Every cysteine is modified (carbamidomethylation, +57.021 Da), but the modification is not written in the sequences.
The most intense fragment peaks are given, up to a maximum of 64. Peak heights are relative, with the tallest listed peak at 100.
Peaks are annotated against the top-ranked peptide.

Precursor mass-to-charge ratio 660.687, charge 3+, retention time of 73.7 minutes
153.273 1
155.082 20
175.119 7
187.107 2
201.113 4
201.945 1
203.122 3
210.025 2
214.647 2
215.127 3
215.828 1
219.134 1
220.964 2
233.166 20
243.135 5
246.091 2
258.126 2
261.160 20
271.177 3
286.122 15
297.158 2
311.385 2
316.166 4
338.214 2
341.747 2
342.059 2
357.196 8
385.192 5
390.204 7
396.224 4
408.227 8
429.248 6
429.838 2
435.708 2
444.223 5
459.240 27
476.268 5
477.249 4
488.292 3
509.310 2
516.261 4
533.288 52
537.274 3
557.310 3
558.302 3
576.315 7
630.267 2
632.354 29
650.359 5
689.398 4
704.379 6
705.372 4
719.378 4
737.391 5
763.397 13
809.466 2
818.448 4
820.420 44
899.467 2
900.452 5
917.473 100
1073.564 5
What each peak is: 155.08 (int(PG)), 175.12 (y1), 187.11 (int(SV)), 233.17 (a2), 243.14 (int(LE)), 246.09 (int(GGM)), 261.16 (b2), 271.18 (y2-NH3), 286.12 (int(PGM)), 385.19 (int(VPGM)), 390.20 (int(FLE)), 408.23 (b3), 459.24 (y9++), 476.27 (y4), 516.26 (y5-NH3), 533.29 (y5), 632.35 (y6), 650.36 (b5), 719.38 (b6-H2O), 737.39 (b6), 763.40 (y7), 818.45 (b7-H2O), 820.42 (y8), 900.45 (y9-NH3), 917.47 (y9), 1073.56 (y11)
Possible peptides: {"FIFLESVAGVPGMVGGMLR": 0.99}
Modified residues: none | Calculated monoisotopic mass: 1979.0373 Da | Share of listed intensity explained: 79% | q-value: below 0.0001

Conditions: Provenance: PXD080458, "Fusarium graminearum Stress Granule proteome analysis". Organism of origin: Fusarium graminearum. Digestion was done with trypsin. Measurements were performed with Q Exactive as the instrument.